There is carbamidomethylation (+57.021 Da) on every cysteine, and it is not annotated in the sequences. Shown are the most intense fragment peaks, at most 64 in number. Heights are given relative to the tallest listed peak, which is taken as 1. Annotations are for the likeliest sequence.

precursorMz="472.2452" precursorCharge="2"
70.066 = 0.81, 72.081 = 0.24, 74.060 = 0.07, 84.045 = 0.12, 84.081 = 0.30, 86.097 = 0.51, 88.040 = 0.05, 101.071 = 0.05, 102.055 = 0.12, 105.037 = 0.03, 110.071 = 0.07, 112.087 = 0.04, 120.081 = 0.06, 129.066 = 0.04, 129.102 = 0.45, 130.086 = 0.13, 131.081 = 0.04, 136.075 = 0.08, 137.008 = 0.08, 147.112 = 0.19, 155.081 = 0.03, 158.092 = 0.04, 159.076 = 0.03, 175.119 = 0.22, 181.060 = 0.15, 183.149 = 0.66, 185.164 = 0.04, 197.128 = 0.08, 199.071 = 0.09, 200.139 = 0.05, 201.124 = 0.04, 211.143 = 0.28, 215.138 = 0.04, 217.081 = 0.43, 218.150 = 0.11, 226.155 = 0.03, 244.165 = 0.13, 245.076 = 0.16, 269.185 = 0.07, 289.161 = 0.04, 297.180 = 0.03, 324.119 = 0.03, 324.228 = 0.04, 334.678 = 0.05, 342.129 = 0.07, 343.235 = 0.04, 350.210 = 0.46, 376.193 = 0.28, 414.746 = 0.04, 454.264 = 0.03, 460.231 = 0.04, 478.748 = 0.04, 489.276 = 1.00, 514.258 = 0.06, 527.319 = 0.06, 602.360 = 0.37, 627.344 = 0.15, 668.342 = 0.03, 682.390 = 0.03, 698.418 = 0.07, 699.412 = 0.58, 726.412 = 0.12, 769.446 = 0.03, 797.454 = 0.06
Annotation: 175.119 (y1 +R); 289.161 (y2 +N); 376.193 (y3 +S); 489.276 (y4 +L); 602.360 (y5 +I); 699.412 (y6 +P); 350.210 (y6^2); 245.076 (b2 +DE); 342.129 (b3 +P); 158.092 (y1-17); 682.390 (y6-17); 324.119 (b3-18); 88.040 (a1); 217.081 (a2); 183.149 (internal PI-28); 201.124 (internal LS); 211.143 (internal PI); 324.228 (internal PIL); 70.066 (immonium P); 84.045 (immonium E-18); 86.097 (immonium L/I); 102.055 (immonium E); 112.087 (immonium R-17)
Possible sequences:
  DEPILSNR: 99%
Formula: C39H66N12O15; Error: -1.3 ppm; Explained intensity: 64%; Bonds covered: 6 of 7; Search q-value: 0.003; Termini: one end was not made by the enzyme

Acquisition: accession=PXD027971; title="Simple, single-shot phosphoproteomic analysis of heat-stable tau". The study's record names Macaca mulatta and Rattus norvegicus. Sample details: material: dorsolateral prefrontal cortex; time: 28.6 years of age; age group: aged; extract: heat-stable fraction, total lysate (unenriched). Digested with trypsin. Tandem mass spectra were obtained on Q Exactive.